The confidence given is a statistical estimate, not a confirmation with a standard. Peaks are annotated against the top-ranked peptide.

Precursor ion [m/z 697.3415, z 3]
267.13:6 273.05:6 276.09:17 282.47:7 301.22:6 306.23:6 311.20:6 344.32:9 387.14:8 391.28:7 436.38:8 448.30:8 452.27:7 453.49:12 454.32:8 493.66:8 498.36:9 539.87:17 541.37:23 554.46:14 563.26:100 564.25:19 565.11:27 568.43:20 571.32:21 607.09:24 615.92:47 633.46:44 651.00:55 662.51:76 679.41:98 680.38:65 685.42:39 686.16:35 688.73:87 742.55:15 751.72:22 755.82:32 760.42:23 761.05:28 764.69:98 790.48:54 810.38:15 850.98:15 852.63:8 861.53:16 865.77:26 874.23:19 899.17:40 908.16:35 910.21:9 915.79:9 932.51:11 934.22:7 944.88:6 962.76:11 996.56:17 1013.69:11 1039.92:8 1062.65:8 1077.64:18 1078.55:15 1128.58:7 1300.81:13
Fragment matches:
276.09: y2+
391.28: y3+
448.30: y4+
563.26: y5+
282.47: y5++
662.51: y6+
790.48: y7+
861.53: y8+
962.76: y9+
1077.64: y10+
760.42: y14++
810.38: y15++
874.23: y16++
273.05: b3+
344.32: b4+
571.32: b6+
1013.69: b10+
1128.58: b11+
565.11: b11++
1300.81: b13+
651.00: b13++
764.69: b15++
908.16: b18++
498.36: b10-H2O++
899.17: b18-H2O++
564.25: y5+ isotope
1078.55: y10+ isotope
Sequence: TGNAQVSQKVDTAQVN[Deamidated]GDTR
Posterior probability: 98%
Modified residues: deamidation on N16 | Chemical formula: C83H140N28O35 | Theoretical neutral mass: 2089.0036 Da | Error: -0.4 ppm | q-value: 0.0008 | Observed mass: 2089.003 Da

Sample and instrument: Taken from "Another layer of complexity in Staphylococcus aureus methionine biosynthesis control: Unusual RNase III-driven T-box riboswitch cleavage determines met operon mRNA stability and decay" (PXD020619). Sample source (organism): Staphylococcus aureus subsp. aureus str. Newman. Conditions of this sample: strain: Newman; material: cells; medium: chemically defined medium without methionine; treatment: methionine addition after methionine deprivation; dose: 10 mM methionine. Cleaved with trypsin. Expect fragment mass errors of up to 0.5 m/z.